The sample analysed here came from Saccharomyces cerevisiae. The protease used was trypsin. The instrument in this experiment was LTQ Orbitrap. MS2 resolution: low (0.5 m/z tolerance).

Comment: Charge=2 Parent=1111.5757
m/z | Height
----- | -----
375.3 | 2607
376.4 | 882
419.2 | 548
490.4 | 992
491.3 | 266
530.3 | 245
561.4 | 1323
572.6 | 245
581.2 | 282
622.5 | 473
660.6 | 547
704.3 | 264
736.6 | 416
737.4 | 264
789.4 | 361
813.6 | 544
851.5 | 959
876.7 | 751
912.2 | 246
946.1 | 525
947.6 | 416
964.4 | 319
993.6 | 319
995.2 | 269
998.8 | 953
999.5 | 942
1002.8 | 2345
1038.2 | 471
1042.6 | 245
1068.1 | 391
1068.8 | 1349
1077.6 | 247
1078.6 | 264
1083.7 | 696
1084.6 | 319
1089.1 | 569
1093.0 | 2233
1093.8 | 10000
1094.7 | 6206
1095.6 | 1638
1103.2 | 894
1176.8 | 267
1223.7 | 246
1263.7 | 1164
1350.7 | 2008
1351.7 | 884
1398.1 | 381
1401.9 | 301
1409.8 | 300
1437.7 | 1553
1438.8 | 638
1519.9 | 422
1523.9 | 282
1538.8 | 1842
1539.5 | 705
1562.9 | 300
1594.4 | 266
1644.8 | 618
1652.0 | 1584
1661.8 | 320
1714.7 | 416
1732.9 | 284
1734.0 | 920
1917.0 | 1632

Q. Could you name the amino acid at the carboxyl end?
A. Arginine (R).

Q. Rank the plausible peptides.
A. LLSSGILTSSSNDASEVAAIMR
Assignment confidence: 0.99
Competing matches: n/a

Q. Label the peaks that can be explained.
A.
419.2	y3
490.4	y4
561.4	y5
660.6	y6
789.4	y7
876.7	y8
947.6	y9
1176.8	y11
1263.7	y12
1350.7	y13
1437.7	y14
1538.8	y15
1652.0	y16
998.8	y20(2+)
1562.9	b16
1732.9	b18
1917.0	b20
946.1	y19-H2O(2+)
491.3	y4+i
1351.7	y13+i
1438.8	y14+i